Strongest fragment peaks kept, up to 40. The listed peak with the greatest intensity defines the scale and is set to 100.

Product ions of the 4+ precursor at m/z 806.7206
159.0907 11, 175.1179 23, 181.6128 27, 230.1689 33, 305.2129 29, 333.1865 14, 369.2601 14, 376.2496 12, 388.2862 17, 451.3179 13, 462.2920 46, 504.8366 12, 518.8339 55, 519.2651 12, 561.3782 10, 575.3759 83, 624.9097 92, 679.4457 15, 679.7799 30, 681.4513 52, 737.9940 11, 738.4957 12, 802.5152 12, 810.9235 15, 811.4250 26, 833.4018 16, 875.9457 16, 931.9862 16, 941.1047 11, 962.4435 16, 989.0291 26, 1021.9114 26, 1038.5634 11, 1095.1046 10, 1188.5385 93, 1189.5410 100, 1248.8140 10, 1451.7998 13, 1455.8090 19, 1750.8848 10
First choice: [+304.2071]-K[+304.2071]GEILVIIEK[+304.2071]PEEQWWSAR
Confidence: almost certain, 99%
Modifications: a TMTpro tag on the N-terminus, a TMTpro tag on K1 and a TMTpro tag on K10
Formula: C131[13C]21H242N30[15N]6O39
Mass error: -1.7 ppm
Cleavages seen: 14 of 18
Protein match: Crk-like protein (CRKL, P46109)
Position in protein: 146-164
Protein's organism: Homo sapiens
Ion assignments:
y1: 175.1179
y3: 333.1865
y4: 519.2651
y6: 833.4018
y7: 962.4435
y9: 1188.5385
y10++: 810.9235
y12++: 931.9862
b1++: 369.2601
b3++: 462.2920
b4++: 518.8339
b5++: 575.3759
b6: 1248.8140
b6++: 624.9097
b7++: 681.4513
b8++: 737.9940
b9++: 802.5152
b10+++: 679.4457
W immonium: 159.0907
intact tag: 305.2129
b10+++ 13C: 679.7799
b8++ 13C: 738.4957
y10++ 13C: 811.4250
y9 13C: 1189.5410

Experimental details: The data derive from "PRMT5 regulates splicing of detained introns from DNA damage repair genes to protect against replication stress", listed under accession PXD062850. The sample comes from Homo sapiens. The sample: material: Merkel cell carcinoma cells. The proteins were cleaved with trypsin. Mass spectrometer: Orbitrap Eclipse. Fragmentation method: HCD.